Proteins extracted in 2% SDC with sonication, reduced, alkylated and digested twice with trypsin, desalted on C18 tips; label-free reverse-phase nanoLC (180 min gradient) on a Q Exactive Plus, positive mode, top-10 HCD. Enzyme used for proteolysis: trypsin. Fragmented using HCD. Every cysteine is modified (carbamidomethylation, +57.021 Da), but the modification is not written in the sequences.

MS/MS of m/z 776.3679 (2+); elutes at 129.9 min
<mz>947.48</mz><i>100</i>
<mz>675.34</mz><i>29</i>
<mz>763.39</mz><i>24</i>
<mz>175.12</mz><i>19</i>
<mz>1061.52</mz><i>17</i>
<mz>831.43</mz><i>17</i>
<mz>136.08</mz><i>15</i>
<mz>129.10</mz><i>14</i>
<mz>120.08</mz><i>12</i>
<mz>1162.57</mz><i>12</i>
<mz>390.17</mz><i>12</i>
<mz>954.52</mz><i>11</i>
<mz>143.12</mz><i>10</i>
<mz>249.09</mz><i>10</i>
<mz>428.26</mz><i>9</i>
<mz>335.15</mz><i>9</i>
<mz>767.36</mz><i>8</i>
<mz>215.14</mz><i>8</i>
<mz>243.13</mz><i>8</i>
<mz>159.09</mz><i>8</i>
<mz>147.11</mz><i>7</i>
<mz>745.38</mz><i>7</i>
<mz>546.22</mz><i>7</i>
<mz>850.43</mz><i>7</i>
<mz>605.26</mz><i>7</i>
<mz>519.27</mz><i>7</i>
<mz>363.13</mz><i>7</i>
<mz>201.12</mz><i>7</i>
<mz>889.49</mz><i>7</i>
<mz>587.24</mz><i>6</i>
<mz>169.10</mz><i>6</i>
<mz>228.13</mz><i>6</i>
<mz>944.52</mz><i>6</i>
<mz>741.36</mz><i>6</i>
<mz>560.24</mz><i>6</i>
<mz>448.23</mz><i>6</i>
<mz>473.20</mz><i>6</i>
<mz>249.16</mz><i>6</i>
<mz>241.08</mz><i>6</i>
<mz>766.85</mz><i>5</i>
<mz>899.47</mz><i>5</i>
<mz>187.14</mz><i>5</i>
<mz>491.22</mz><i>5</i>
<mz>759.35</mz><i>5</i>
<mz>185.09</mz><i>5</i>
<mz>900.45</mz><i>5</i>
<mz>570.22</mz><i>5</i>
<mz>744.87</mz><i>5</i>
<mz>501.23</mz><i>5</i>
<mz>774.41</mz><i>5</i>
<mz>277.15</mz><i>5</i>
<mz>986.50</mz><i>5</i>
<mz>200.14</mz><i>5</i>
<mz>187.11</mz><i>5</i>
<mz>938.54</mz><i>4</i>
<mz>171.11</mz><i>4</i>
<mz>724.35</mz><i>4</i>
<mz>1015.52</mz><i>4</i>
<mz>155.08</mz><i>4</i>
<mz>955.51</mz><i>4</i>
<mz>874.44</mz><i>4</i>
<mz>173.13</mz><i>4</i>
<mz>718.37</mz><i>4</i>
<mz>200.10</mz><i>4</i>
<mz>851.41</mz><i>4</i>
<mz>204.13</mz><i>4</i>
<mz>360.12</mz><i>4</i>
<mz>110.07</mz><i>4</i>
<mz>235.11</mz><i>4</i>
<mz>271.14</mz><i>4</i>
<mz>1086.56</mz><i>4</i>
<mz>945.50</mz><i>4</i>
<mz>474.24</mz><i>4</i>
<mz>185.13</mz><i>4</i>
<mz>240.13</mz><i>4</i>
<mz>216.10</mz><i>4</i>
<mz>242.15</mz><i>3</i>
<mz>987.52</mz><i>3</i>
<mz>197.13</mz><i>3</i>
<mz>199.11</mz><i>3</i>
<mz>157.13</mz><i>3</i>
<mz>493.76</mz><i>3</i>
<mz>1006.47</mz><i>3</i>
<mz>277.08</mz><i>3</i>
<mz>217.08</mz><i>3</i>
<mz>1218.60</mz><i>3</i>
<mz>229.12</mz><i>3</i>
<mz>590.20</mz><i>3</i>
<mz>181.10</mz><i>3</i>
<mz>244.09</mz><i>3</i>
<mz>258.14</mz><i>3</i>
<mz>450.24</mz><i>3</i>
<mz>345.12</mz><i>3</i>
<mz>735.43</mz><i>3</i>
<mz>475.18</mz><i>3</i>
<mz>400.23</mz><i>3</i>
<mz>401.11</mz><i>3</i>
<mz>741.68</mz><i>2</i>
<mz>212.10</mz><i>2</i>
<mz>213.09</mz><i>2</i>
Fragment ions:
ion	m/z
immonium F	120.08
y1	175.12
a2	215.14
b2	243.13
y2	335.15
int. M(ox)TN-H2O	345.12
int. M(ox)TN	363.13
b3	390.17
y3	448.23
b4-H2O	473.20
y8^2+	474.24
b4	491.22
y4	519.27
b5-H2O	587.24
b5	605.26
y6	763.39
parent-H2O^2+	767.36
y7	850.43
y8	947.48
y9	1061.52
y10	1162.57
Best hit: LEM(ox)TNPSPFALCR
Assignment confidence: very strong
Elemental formula: C66H106N18O21S2 | Calculated mass: 1550.7221 Da | Backbone bonds with an ion: 10 of 12 | Neutral mass: 1550.721 Da